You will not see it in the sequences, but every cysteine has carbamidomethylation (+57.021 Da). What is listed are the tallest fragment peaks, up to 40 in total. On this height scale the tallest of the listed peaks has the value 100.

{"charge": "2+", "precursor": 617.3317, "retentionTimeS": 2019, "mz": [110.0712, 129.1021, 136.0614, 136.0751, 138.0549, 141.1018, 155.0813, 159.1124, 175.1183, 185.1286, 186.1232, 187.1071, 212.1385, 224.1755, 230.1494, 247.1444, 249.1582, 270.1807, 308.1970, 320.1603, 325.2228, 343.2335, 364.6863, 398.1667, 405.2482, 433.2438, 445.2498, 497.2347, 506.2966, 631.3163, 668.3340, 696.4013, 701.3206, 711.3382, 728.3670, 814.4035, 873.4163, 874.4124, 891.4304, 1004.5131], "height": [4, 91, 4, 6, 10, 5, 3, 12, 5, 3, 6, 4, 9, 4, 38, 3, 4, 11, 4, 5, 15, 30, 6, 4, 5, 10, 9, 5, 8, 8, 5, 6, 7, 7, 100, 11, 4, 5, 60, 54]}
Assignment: TKIYPGENVGR, 99%
PTMs: none; Theoretical neutral mass: 1232.6513 Da; Error: -2.0 ppm; Explained intensity: 64%; Cleavages seen: 6 of 10; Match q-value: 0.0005; Source protein: Large ribosomal subunit protein bL27 (rpmA, P05657); Protein positions: 51-61; Precursor neutral mass: 1232.649 Da; Specificity: one end was not made by the enzyme; Order taken from the database: T1-K2, G6-E7, N8-G10
Ions assigned:
y7: 728.37
y8: 891.43
y9: 1004.51
b2: 230.15
b3: 343.23
b3-H2O: 325.22
y4: 445.25
b2-H2O: 212.14
y6: 631.32
b4: 506.30
y7-NH3: 711.34
immonium Y: 136.08
y7²⁺: 364.69
int(KIY): 405.25
int(PGENV): 497.23
y8-H2O isotope: 874.41
y1: 175.12
int(PGEN): 398.17
y8-H2O: 873.42
int(PG): 155.08

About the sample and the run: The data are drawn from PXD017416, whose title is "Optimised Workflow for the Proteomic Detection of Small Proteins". Sample origin: Bacillus subtilis subsp. subtilis str. 168. Sample details: strain: 168 trp+; material: cells (intracellular proteins); extract: Lys-C digest; method: Q Exactive, HCD. Fragmentation mode: HCD.